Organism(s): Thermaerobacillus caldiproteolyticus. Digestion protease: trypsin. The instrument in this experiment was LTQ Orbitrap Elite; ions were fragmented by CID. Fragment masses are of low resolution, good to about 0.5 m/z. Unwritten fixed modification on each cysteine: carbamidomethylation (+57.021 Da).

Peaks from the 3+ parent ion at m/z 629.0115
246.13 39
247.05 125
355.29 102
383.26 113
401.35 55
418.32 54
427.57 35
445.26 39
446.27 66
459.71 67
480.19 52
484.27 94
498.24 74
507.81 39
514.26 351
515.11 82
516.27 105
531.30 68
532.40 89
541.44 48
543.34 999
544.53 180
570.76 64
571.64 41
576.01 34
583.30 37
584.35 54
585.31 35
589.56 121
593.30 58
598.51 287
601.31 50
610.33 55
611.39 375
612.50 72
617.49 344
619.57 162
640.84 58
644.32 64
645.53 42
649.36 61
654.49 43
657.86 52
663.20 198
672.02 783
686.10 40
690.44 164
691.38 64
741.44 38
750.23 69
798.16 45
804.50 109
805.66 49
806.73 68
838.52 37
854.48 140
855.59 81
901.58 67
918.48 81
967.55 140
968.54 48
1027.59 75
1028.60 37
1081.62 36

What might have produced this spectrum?
DGTLKEPLLNNFPSIAR
Confidence: 99%

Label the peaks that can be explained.
446.27	y4
459.71	y8²⁺
484.27	b9²⁺
498.24	b5-NH3
516.27	y9²⁺
541.44	b10²⁺
543.34	y5
544.53	y5 M+1
589.56	b11-H2O²⁺
598.51	b11²⁺
644.32	b6
672.02	b12²⁺
686.10	y12²⁺
690.44	y6
691.38	y6 M+1
804.50	y7
805.66	y7 M+1
854.48	b8
855.59	b8 M+1
918.48	y8
967.55	b9
968.54	b9 M+1
1081.62	b10

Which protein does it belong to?
Spore germination protein (HNR31_003768, A0A7V9ZAC4), residues 144 to 160.